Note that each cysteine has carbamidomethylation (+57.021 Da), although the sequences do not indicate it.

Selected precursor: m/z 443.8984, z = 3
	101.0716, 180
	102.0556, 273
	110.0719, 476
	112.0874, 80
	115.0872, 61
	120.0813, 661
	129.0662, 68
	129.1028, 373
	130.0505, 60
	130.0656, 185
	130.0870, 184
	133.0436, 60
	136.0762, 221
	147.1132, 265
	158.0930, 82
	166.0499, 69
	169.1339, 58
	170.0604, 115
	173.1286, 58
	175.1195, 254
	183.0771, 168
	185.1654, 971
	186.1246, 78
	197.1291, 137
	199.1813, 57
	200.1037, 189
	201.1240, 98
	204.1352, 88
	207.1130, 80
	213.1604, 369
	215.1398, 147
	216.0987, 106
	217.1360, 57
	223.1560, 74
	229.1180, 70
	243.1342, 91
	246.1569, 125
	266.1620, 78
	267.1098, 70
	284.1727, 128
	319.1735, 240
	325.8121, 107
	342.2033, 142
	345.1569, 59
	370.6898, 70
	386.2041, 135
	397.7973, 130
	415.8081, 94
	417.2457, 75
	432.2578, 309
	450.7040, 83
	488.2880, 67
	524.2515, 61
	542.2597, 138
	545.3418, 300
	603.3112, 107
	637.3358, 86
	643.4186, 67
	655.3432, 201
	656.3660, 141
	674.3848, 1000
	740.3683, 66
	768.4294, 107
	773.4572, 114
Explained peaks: 147.1132 y1 +K; 284.1727 y2 +H; 207.1130 y3^2 +E; 542.2597 y4 +E; 655.3432 y5 +L; 768.4294 y6 +I; 200.1037 b2 +AQ; 129.1028 y1-18; 130.0870 y1-17; 266.1620 y2-18; 524.2515 y4-18; 637.3358 y5-18; 183.0771 b2-17; 101.0716 imm Q; 102.0556 imm E; 110.0719 imm H; 120.0813 imm F
Candidate: AQFSQILEEHK
Conf.: 99%
PTMs: none
Explained intensity: 34%
Bond coverage: 7 of 10
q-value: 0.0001
Source protein: SH3 domain-binding protein 5-like (SH3BP5L, Q7L8J4)
Protein positions: 230-240
Taxon: Homo sapiens
Another precursor seems to contribute: KQELEEICHDLEAR/4 at m/z 443.22, with 175.1195 y1; 246.1569 y2; 386.2041 b3; 488.2880 y4; 603.3112 y5; 740.3683 y6

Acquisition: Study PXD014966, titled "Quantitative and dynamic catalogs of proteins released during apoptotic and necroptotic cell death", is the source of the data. Source species: Homo sapiens. Sample conditions: time: 7 h; method: label-free. Protein cleavage by trypsin. The data were collected using HCD fragmentation.